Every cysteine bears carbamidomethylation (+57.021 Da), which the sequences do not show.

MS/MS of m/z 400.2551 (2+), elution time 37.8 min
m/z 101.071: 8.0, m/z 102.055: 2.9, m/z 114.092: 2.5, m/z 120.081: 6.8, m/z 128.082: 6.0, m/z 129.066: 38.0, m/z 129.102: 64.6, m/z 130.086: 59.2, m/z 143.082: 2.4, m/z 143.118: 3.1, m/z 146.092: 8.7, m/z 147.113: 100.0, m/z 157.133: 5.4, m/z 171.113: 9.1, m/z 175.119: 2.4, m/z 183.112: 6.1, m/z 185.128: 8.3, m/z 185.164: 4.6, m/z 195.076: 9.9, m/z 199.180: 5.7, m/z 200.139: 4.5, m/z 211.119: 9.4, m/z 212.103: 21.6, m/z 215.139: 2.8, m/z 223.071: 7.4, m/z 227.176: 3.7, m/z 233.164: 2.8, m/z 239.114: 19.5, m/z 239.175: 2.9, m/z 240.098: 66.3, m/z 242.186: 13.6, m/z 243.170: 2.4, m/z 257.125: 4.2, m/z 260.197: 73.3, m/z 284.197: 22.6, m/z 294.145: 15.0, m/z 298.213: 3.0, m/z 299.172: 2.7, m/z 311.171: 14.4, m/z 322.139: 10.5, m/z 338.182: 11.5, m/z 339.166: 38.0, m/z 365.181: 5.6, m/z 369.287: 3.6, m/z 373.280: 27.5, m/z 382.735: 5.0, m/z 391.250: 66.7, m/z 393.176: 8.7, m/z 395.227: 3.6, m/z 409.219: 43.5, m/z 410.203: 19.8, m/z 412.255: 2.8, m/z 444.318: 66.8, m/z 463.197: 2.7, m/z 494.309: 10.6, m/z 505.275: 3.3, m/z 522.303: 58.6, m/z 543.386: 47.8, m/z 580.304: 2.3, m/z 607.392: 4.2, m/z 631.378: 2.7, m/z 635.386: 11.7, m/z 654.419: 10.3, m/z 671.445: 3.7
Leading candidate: QQVALLK
Probability correct: 0.99
PTMs: none; Elemental formula: C36H66N10O10; Error: -0.9 ppm; Intensity explained: 79%; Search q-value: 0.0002; Protein: Aminoacyl tRNA synthase complex-interacting multifunctional protein 1 (Aimp1, P31230); Location: 27-33; Organism: Mus musculus; Neutral mass: 798.496 Da
What each peak is: a1 = 101.071, y1-H2O = 129.102, y1-NH3 = 130.086, int VA-CO = 143.118, y1 = 147.113, int AL-CO = 157.133, int VA = 171.113, int AL = 185.128, int LL-CO = 199.180, int LL = 227.176, b2-H2O = 239.114, b2-NH3 = 240.098, y2-H2O = 242.186, y2-NH3 = 243.170, b2 = 257.125, y2 = 260.197, int VAL = 284.197, int ALL = 298.213, int QVA = 299.172, b3-H2O = 338.182, b3-NH3 = 339.166, y3 = 373.280, prec-H2O²⁺ = 391.250, b4-H2O = 409.219, b4-NH3 = 410.203, int QVAL = 412.255, y4 = 444.318, b5-H2O = 522.303, y5 = 543.386, b6-H2O = 635.386, y6-NH3 = 654.419, y6 = 671.445

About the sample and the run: Organism(s): Mus musculus. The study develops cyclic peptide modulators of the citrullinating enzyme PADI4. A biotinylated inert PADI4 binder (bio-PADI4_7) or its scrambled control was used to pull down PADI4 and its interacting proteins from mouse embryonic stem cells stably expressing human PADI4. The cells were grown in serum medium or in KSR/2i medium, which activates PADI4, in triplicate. Sample conditions: strain: E14 mouse embryonic stem cells; material: cell lysate; genotype: stable expression of human PADI4; extract: cyclic peptide pull-down. The protease used was trypsin. Mass spectrometer: Q Exactive. Fragmentation method: HCD.